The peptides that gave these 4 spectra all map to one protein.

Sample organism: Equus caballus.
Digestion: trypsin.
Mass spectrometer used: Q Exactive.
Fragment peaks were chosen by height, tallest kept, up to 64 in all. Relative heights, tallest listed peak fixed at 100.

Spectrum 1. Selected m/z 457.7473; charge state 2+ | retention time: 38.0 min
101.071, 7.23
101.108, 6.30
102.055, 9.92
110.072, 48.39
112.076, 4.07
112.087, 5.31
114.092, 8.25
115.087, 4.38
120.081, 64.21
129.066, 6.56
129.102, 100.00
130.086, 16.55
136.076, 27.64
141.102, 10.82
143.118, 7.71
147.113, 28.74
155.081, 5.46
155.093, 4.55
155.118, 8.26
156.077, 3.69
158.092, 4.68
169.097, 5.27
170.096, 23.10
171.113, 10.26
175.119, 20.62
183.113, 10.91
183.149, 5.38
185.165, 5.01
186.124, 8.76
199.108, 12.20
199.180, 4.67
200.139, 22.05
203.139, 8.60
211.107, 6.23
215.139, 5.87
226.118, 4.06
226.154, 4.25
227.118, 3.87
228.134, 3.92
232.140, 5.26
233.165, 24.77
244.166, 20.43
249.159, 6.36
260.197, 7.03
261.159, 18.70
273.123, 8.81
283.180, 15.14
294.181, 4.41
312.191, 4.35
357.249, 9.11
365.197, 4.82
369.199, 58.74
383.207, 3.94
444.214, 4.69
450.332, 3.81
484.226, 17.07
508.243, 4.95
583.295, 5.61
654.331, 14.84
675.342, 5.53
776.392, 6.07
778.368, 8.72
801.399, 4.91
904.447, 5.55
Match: IFAVN[Deamidated]HGR
Confidence in the match: very high
Fragment ions:
- immonium H, 110.072
- immonium R-17, 112.087
- immonium F, 120.081
- y1-17, 158.092
- y1, 175.119
- y2, 232.140
- a2, 233.165
- b2, 261.159
- y3, 369.199
- y4, 484.226
- y5, 583.295
- y6, 654.331
- y7, 801.399

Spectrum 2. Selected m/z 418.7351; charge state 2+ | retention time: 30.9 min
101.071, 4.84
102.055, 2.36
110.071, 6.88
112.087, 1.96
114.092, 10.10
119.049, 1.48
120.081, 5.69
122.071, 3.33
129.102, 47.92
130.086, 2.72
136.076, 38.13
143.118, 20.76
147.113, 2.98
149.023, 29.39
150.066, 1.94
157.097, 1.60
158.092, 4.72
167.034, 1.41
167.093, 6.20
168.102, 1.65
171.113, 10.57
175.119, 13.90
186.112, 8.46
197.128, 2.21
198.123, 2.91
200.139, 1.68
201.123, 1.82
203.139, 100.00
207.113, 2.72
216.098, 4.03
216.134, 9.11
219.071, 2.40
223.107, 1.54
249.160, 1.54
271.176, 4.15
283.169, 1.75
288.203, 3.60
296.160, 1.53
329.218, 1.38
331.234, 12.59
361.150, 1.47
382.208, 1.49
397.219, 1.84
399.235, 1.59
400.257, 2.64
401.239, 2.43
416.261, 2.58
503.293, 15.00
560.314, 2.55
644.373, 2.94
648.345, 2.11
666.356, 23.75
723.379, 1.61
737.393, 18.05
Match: VAYSQLR
Confidence in the match: very high
Fragment ions:
- immonium Q, 101.071
- immonium R-17, 112.087
- immonium Y, 136.076
- a2, 143.118
- y1-17, 158.092
- b2, 171.113
- y1, 175.119
- y2-17, 271.176
- y2, 288.203
- y3-17, 399.235
- y3, 416.261
- y4, 503.293
- y5-18, 648.345
- y5, 666.356
- y6, 737.393

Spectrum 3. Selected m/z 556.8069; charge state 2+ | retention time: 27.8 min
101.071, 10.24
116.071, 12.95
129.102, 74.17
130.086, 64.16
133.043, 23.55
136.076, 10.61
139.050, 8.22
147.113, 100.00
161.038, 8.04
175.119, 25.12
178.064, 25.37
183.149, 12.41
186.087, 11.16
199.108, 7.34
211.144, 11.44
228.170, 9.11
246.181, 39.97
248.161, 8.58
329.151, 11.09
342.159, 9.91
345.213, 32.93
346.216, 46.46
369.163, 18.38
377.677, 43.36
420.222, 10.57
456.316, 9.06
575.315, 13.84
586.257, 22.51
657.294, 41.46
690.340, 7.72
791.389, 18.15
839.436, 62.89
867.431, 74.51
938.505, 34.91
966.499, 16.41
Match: GQERDAPIVK
Confidence in the match: very high
Fragment ions:
- immonium Q, 101.071
- y1-18, 129.102
- y1-17, 130.086
- y1, 147.113
- PI-28 internal, 183.149
- b2, 186.087
- PI internal, 211.144
- y2-18, 228.170
- y2, 246.181
- b6^2, 329.151
- b7-17^2, 369.163
- b7^2, 377.677
- y4, 456.316
- b5, 586.257
- b6, 657.294
- a8, 839.436
- b8, 867.431
- a9, 938.505
- b9, 966.499

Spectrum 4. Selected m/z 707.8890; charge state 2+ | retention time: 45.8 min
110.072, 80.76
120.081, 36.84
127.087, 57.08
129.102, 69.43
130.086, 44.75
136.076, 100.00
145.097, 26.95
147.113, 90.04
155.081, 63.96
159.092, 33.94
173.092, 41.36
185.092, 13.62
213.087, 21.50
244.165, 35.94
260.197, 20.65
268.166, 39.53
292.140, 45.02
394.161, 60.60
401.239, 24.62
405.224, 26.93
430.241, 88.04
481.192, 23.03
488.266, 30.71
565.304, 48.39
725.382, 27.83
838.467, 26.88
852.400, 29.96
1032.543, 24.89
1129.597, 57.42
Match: ATIPGHLNSYTIK
Confidence in the match: very high
Fragment ions:
- immonium H, 110.072
- y1-18, 129.102
- y1-17, 130.086
- immonium Y, 136.076
- a2, 145.097
- y1, 147.113
- b2-18, 155.081
- b2, 173.092
- y2, 260.197
- b3-18, 268.166
- PGH internal, 292.140
- IPGH internal, 405.224
- y8^2, 488.266
- y10^2, 565.304
- y6, 725.382
- y7, 838.467
- y9, 1032.543
- y10, 1129.597

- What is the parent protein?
  Fibronectin (FN1, Q28377).